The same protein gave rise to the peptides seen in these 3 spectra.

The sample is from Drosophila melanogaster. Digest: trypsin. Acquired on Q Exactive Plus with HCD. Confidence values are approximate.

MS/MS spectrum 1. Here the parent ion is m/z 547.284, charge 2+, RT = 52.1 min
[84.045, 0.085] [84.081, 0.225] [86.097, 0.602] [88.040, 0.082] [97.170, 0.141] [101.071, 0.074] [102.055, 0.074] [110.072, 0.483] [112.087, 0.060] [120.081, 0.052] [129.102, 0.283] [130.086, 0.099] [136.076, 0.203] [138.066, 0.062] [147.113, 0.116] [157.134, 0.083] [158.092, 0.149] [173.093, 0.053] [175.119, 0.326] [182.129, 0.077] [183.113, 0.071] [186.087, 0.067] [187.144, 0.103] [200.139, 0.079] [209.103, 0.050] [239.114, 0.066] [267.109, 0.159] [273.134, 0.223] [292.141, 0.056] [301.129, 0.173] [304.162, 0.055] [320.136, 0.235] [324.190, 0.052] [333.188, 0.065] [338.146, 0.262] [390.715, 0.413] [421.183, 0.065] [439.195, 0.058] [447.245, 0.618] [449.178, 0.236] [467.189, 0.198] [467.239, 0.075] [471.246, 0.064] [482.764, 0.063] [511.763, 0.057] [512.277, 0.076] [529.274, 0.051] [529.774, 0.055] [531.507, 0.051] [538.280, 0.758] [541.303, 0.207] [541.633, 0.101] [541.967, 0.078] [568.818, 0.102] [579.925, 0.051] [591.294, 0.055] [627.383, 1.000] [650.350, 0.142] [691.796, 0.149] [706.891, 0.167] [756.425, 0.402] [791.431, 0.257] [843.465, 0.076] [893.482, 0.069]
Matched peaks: 84.05 = imm. E-H2O, 86.10 = imm. L/I, 102.06 = a1, 110.07 = imm. H, 112.09 = imm. R-NH3, 158.09 = y1-NH3, 173.09 = a2, 175.12 = y1, 209.10 = AH internal, 239.11 = HE-CO internal, 267.11 = HE internal, 304.16 = y2, 320.14 = b3-H2O, 338.15 = b3, 439.20 = a4, 447.25 = y7(2+), 449.18 = b4-H2O, 467.19 = b4, 482.76 = y8(2+), 538.28 = precursor-H2O(2+), 627.38 = y5, 756.43 = y6, 893.48 = y7
Matches:
* EAHEPILER [99%]

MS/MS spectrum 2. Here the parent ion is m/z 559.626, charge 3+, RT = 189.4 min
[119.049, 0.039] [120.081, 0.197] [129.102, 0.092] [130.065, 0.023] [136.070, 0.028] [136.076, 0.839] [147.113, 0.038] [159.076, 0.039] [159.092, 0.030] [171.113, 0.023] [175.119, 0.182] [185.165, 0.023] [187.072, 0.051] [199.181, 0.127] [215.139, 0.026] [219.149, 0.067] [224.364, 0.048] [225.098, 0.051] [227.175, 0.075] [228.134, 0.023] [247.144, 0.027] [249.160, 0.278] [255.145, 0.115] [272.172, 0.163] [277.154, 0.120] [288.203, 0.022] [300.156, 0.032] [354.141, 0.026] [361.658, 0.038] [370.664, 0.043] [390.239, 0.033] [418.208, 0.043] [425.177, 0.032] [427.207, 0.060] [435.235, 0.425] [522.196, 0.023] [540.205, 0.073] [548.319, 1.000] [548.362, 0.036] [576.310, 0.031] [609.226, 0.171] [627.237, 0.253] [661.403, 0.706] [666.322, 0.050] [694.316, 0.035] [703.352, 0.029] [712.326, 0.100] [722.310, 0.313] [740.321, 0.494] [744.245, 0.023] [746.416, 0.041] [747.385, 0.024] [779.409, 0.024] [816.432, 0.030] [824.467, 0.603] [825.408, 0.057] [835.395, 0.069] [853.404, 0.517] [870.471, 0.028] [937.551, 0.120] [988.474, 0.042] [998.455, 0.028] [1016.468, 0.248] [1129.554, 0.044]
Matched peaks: 136.08 = imm. Y, 159.08 = AD-CO internal, 175.12 = y1, 187.07 = AD internal, 199.18 = LL-CO internal, 225.10 = b2, 227.18 = LL internal, 249.16 = LY-CO internal, 255.15 = y2-NH3, 272.17 = y2, 277.15 = LY internal, 354.14 = b3, 361.66 = b7-H2O(2+), 370.66 = b7(2+), 390.24 = LLY internal, 418.21 = y3-NH3, 425.18 = b4, 427.21 = b8(2+), 435.24 = y3, 522.20 = b5-H2O, 540.21 = b5, 548.32 = y4, 609.23 = b6-H2O, 627.24 = b6, 661.40 = y5, 703.35 = b12(2+), 712.33 = a7, 722.31 = b7-H2O, 740.32 = b7, 824.47 = y6, 825.41 = a8, 835.40 = b8-H2O, 853.40 = b8, 937.55 = y7, 988.47 = a9, 998.46 = b9-H2O, 1016.47 = b9, 1129.55 = b10
Matches:
* HSEADSLLYIIYPR [99%]

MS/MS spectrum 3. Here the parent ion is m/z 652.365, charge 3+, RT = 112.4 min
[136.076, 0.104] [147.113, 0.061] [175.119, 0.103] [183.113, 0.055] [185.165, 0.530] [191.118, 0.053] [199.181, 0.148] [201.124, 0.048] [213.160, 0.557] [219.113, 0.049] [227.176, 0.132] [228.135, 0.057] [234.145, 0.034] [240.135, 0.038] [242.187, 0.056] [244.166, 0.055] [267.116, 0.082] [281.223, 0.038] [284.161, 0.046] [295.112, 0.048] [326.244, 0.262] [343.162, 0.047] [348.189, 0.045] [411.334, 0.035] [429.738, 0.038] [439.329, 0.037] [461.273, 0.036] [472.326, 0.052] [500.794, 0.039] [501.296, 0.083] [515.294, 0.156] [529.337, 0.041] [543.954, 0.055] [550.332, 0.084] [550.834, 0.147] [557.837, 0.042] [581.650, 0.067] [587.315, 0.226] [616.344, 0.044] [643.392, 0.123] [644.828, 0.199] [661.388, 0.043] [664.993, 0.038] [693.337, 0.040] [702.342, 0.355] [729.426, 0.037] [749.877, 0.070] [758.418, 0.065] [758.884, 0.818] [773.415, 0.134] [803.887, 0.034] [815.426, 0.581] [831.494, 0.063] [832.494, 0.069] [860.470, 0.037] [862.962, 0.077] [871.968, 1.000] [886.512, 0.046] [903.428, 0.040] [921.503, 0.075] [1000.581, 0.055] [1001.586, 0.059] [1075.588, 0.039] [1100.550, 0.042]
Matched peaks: 175.12 = y1, 185.17 = a2, 199.18 = LL-CO internal, 213.16 = b2, 227.18 = LL internal, 240.14 = PAA internal, 326.24 = b3, 411.33 = a4, 439.33 = b4, 515.29 = y5, 543.95 = y15(3+), 581.65 = y16(3+), 587.32 = y11(2+), 643.39 = y6, 644.83 = y12(2+), 693.34 = y13-H2O(2+), 702.34 = y13(2+), 749.88 = y14-H2O(2+), 758.42 = y7, 758.88 = y14(2+), 815.43 = y15(2+), 862.96 = y16-H2O(2+), 871.97 = y16(2+), 886.51 = y8, 921.50 = y17(2+)
Matches:
* LVLLLDDGTEKDKPAATR [99%]

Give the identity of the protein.
Rab3 GTPase-activating protein non-catalytic subunit (Rab3-GAP, Q9VKB9).

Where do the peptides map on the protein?
HSEADSLLYIIYPR (146-159), LVLLLDDGTEKDKPAATR (617-634), EAHEPILER (942-950).

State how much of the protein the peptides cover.
Sequence coverage: 41/1341 residues, 3%.